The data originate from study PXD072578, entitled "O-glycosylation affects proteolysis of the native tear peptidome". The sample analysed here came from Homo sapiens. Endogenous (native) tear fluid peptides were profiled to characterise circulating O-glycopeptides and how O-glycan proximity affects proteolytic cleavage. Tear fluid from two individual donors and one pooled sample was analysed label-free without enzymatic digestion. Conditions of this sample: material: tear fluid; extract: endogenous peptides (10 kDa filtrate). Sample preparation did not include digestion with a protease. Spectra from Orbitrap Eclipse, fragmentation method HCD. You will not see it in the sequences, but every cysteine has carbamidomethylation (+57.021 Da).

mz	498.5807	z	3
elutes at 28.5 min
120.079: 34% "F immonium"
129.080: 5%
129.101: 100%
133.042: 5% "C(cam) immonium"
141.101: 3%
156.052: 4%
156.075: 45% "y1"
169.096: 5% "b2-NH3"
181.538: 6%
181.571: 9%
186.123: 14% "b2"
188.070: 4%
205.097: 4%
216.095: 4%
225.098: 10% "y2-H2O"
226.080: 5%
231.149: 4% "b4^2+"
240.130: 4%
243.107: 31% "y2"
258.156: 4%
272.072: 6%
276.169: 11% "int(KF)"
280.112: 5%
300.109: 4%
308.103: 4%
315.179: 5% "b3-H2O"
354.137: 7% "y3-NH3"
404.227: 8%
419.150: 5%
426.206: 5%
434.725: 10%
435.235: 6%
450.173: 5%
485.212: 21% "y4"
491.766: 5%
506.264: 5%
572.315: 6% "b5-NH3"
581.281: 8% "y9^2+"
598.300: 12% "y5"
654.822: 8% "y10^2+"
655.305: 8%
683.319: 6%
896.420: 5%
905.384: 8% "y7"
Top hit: GKFKQCFLNQSH
Reliability: 99%
Could also be: none
Calculated mass: 1492.7245 Da
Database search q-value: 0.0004
Organism: Homo sapiens
Residues whose order the peaks leave open: G1-K2, C6-F7, N9-Q10